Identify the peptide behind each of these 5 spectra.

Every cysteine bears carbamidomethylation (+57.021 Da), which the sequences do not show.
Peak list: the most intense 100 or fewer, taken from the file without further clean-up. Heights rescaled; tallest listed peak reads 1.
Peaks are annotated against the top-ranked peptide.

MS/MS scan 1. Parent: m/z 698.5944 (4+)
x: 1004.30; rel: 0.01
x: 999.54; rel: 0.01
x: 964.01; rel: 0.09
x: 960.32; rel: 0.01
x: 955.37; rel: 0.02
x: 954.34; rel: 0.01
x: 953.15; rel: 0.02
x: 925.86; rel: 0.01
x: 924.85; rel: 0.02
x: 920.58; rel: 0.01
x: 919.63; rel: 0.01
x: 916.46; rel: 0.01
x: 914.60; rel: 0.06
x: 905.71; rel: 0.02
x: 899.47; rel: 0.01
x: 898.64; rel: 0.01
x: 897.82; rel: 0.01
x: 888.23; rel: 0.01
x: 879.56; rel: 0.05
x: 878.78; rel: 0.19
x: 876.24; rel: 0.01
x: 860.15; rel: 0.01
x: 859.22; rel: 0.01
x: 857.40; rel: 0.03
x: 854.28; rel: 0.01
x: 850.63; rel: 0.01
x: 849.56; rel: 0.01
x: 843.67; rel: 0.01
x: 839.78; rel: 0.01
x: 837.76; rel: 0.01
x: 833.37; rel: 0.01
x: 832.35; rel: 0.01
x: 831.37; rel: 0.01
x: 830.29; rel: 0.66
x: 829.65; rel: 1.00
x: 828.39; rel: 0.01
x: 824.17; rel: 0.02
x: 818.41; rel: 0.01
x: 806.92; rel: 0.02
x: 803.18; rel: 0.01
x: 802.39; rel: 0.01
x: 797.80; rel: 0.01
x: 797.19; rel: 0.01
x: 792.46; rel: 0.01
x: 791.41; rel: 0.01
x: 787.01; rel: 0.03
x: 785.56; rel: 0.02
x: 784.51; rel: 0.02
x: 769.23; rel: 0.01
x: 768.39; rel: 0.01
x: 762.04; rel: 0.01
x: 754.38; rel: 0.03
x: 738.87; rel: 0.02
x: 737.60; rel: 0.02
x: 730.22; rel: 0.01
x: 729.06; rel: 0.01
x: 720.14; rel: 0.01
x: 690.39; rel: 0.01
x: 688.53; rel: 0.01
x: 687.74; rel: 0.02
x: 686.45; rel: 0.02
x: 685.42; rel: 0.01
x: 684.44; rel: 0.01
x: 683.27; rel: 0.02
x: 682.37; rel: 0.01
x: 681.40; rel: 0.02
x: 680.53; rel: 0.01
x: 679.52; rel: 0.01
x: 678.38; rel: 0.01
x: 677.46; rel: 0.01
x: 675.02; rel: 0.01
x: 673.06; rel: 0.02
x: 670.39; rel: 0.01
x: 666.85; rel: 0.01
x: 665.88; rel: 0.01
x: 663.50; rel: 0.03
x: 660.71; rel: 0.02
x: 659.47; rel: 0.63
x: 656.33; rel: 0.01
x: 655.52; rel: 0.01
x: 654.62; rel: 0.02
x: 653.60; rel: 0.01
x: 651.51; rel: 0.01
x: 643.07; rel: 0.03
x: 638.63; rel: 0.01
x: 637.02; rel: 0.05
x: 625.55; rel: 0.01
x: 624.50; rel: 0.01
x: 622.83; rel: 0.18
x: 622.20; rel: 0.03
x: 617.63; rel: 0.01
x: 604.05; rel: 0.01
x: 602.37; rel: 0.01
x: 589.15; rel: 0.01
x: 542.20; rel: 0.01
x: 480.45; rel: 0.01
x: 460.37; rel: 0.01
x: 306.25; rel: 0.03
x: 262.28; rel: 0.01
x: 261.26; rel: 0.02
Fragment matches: y13^2+ = 737.60; y14^2+ +V = 787.01; y21^3+ = 754.38; y23^3+ +PE = 829.65; b3 +SAF = 306.25; b13^2+ = 659.47; y24^3+ or y16^2+ = 878.78
Top candidate: SAFPEGADIFALVDSTFKDANDVPHK
Est. probability: 0.90

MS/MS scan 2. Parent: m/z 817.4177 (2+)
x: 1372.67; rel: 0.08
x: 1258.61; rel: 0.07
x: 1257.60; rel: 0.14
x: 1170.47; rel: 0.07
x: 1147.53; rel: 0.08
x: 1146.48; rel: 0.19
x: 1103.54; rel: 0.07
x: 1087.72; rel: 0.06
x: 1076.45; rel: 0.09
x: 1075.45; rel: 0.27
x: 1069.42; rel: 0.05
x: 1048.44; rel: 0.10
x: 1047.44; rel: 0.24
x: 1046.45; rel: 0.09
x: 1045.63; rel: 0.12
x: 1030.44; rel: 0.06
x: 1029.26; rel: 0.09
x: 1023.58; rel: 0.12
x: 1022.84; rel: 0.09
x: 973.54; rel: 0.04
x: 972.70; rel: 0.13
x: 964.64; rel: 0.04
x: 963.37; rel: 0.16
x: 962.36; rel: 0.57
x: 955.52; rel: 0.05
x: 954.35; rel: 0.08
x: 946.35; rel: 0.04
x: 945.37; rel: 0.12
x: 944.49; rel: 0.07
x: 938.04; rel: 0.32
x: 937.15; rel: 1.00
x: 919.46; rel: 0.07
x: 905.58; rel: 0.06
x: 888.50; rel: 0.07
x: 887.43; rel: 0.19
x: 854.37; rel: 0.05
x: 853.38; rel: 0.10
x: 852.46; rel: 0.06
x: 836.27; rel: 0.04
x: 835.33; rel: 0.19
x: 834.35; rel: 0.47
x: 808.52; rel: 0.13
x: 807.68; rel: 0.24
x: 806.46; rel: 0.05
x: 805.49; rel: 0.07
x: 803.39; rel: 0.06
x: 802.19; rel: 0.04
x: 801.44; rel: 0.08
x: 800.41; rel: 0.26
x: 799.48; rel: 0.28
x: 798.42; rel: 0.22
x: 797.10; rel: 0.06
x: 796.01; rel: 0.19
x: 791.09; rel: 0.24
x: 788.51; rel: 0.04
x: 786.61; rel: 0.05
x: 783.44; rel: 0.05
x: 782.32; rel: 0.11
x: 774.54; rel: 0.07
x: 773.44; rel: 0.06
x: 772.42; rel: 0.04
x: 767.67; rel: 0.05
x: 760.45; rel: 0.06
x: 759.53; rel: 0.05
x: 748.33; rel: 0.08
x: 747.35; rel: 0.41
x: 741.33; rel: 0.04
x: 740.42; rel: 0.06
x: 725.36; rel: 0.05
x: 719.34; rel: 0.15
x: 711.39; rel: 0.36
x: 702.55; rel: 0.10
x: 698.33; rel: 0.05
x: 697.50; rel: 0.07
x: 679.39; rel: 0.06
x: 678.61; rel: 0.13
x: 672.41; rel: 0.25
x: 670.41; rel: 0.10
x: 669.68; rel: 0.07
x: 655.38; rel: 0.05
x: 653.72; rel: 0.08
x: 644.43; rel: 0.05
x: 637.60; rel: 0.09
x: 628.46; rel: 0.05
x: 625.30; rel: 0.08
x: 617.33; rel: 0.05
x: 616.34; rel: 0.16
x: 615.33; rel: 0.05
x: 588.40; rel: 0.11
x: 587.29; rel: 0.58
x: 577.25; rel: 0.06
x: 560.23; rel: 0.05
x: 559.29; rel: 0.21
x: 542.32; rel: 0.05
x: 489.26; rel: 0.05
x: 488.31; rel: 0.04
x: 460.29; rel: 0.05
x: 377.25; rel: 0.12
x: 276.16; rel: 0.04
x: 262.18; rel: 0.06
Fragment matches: y2 +SR = 262.18; y3 +D = 377.25; y5 +PI = 587.29; y6 +C = 747.35; y7 +S = 834.35; y8 +Q = 962.36; y9 +I = 1075.45; y10 +A = 1146.48; y12^2+ +FQ = 711.39; b4 = 488.31; b5 +A = 559.29; b6 +I = 672.41; b7 +Q = 800.41; b8 +S = 887.43; b9 +C = 1047.44; b11 +PI = 1257.60; b12 +D = 1372.67; y8-NH3 = 945.37; b5-NH3 = 542.32; b6-NH3 = 655.38; b7-H2O = 782.32; a4 = 460.29; a6 = 644.43; a7 = 772.42; b5 isotope = 560.23; y5 isotope = 588.40; y6 isotope = 748.33; b7 isotope = 801.44; y7 isotope = 835.33; b8 isotope = 888.50; y8-NH3 isotope = 946.35; y8 isotope = 963.37; b9 isotope = 1048.44; y9 isotope = 1076.45; y10 isotope = 1147.53; b11 isotope = 1258.61
Top candidate: LVFQAIQSCPIDSR
Est. probability: 0.90

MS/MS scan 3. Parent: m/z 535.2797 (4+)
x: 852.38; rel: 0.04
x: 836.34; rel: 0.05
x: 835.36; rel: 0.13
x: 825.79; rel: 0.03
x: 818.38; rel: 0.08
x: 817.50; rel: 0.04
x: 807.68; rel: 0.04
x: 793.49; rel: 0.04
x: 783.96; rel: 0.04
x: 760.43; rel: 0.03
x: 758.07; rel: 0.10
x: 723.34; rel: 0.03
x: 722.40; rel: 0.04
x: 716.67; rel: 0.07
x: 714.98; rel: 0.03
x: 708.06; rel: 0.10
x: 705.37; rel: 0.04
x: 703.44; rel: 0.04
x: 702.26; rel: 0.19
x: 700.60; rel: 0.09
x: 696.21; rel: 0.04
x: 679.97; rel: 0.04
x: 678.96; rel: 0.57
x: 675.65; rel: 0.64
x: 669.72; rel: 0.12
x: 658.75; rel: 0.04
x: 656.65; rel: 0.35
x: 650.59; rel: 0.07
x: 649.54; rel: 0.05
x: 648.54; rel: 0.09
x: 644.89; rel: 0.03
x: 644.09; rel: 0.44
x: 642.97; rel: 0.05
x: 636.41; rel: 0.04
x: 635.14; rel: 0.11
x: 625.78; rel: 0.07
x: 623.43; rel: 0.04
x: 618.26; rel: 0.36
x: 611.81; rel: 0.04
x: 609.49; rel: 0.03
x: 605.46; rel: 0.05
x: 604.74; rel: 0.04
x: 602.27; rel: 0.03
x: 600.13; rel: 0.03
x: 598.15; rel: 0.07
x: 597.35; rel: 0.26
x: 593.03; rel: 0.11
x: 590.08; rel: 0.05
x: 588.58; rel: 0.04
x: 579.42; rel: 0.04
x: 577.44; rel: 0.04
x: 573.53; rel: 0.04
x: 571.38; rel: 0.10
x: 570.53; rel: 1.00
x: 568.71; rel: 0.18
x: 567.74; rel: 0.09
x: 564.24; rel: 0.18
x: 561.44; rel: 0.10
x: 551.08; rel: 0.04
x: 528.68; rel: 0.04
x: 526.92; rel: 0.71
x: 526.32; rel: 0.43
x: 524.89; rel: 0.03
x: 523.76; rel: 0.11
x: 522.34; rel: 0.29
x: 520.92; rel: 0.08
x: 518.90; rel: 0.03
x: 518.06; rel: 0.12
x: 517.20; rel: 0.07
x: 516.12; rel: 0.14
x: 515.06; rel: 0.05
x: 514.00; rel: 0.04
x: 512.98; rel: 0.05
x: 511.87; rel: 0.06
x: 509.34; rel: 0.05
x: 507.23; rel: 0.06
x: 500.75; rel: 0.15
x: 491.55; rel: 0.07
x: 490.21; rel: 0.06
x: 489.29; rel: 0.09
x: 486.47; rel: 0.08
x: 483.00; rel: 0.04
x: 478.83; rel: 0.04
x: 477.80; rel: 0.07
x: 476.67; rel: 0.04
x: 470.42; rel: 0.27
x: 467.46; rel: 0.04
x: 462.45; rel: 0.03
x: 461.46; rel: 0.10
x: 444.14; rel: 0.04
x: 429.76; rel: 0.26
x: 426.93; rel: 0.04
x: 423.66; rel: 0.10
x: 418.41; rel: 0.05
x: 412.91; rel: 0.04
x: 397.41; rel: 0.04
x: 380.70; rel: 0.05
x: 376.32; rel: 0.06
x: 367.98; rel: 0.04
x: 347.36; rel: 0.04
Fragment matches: y4 = 489.29; y5 +L = 602.27; y8^2+ +VHT = 470.42; y9^2+ +L = 526.92; y10^2+ +S = 570.53; y11^2+ +F = 644.09; y11^3+ = 429.76; y12^2+ +I = 700.60; y13^2+ +D = 758.07; y16^3+ +THV = 618.26; y17^3+ +D = 656.65; y18^3+ +G = 675.65; b8 = 852.38; b8-NH3 = 835.36; b8-NH3 isotope = 836.34
Top candidate: NGDTHVDIFSLVHTLISNR
Est. probability: 0.99

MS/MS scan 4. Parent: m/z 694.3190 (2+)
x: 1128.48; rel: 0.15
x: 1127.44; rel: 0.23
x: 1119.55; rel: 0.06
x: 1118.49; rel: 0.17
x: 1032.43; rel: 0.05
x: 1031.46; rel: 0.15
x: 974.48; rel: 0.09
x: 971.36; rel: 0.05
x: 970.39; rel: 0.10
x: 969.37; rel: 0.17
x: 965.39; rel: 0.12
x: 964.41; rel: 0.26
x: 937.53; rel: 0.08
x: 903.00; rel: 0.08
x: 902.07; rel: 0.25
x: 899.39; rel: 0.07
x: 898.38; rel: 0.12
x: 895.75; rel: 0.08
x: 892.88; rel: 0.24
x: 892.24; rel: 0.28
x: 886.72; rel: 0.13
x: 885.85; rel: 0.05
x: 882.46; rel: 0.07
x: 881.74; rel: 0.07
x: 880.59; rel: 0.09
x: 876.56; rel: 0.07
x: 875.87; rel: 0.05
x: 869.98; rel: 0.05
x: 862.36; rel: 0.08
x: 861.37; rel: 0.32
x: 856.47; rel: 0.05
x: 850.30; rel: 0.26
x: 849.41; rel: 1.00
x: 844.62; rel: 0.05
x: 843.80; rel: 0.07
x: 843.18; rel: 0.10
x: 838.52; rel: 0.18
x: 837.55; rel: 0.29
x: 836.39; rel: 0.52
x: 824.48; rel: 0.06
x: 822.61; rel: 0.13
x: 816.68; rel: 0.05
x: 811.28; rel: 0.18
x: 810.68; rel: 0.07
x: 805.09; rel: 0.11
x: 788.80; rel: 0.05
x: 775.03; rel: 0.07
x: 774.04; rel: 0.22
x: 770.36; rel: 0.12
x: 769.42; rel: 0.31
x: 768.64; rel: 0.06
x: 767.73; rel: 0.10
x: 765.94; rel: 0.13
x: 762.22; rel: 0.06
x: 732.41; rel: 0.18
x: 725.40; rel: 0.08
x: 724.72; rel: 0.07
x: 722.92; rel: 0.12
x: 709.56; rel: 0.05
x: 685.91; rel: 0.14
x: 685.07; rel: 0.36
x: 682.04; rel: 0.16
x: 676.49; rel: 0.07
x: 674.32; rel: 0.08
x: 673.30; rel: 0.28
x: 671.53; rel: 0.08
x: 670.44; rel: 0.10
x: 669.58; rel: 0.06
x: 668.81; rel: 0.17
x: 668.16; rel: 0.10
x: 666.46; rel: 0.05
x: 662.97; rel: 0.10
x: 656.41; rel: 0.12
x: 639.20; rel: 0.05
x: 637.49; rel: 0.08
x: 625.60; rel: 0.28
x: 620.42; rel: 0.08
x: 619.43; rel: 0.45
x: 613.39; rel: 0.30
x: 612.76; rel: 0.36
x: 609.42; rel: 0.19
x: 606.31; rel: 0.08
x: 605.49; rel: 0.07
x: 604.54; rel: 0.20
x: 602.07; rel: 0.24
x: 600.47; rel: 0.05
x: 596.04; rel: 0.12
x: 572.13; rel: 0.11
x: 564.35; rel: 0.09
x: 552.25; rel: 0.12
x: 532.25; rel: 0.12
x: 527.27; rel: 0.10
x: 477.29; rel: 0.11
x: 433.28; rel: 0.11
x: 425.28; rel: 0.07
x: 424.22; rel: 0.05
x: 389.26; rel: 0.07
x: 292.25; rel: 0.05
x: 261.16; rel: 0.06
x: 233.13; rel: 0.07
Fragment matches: y3 +SYR = 425.28; y4 +F = 572.13; y5 +T = 673.30; y6 +Y = 836.39; y7 +Q = 964.41; y8 +Y = 1127.44; y8^2+ = 564.35; y9^2+ +P = 612.76; b2 +YP = 261.16; b3 +Y = 424.22; b4 +Q = 552.25; a2 = 233.13; precursor-H2O^2+ = 685.07; y5 isotope = 674.32; y6 isotope = 837.55; y7 isotope = 965.39; y8 isotope = 1128.48
Top candidate: YPYQYTFSYR
Est. probability: 0.99

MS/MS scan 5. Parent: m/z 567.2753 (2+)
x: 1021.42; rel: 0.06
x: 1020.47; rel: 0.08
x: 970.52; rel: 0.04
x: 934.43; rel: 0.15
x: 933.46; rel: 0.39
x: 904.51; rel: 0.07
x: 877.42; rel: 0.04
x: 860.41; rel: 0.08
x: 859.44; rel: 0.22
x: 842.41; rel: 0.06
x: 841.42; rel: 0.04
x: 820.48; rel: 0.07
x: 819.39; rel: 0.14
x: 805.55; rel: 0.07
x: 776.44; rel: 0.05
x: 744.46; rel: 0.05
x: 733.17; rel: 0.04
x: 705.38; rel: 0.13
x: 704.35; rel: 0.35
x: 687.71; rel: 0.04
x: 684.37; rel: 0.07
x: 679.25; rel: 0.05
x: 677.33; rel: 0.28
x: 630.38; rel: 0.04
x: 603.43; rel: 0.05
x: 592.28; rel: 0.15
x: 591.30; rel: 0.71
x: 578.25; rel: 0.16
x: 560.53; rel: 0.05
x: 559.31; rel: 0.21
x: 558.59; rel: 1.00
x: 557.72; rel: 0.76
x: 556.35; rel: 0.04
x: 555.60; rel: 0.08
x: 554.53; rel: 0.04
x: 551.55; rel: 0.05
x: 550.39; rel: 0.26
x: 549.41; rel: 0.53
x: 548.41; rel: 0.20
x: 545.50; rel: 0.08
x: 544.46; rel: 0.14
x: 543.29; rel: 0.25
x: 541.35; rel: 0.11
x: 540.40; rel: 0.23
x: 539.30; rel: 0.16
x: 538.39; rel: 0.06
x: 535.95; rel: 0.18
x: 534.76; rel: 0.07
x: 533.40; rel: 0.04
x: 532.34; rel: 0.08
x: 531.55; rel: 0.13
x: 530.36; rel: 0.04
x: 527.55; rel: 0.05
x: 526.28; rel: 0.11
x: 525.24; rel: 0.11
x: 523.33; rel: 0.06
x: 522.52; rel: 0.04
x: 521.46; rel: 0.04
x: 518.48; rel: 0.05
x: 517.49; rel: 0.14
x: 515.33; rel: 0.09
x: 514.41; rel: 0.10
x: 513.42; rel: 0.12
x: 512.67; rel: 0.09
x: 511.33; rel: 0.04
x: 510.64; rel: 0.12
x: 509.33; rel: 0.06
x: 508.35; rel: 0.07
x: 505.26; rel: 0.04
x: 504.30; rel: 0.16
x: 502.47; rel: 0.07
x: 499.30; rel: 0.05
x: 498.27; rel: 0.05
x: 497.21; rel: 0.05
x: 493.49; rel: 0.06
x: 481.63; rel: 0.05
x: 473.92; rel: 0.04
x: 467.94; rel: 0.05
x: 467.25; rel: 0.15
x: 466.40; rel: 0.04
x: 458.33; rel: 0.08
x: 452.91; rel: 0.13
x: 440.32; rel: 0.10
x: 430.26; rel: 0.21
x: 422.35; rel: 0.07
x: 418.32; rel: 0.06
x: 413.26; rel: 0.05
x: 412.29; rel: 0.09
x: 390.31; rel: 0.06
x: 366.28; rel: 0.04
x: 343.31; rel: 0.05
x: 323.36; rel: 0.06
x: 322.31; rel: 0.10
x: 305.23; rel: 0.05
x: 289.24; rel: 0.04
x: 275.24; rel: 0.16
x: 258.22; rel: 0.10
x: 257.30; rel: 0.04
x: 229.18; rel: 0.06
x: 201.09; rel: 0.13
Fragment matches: y2 +QK = 275.24; y3 +D = 390.31; y4 +N = 504.30; y5 +S = 591.30; y6 +L = 704.35; y7 +D = 819.39; y8 +N = 933.46; y8^2+ = 467.25; y9 +S = 1020.47; b2 +LS = 201.09; b4 +ND = 430.26; b5 +L = 543.29; b6 +S = 630.38; b7 +N = 744.46; b8 +D = 859.44; y2-NH3 = 258.22; b4-H2O = 412.29; b5-H2O = 525.24; b8-H2O = 841.42; b8-NH3 = 842.41; b9-NH3 = 970.52; precursor-H2O^2+ = 558.59; y4 isotope = 505.26; y5 isotope = 592.28; y6 isotope = 705.38; y7 isotope = 820.48; b8 isotope = 860.41; y8 isotope = 934.43; y9 isotope = 1021.42
Top candidate: LSNDLSNDQK
Est. probability: 0.99

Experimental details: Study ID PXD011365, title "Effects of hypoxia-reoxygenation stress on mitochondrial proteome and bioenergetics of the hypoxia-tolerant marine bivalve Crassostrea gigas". The sample derives from Magallana gigas. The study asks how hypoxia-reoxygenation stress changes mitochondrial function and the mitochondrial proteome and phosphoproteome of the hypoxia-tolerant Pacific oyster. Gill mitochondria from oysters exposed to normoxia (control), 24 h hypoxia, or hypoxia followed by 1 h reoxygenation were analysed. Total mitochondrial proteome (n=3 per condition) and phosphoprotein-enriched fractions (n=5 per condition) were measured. Digestion of the proteins employed trypsin. Fragment tolerance: 0.5 m/z.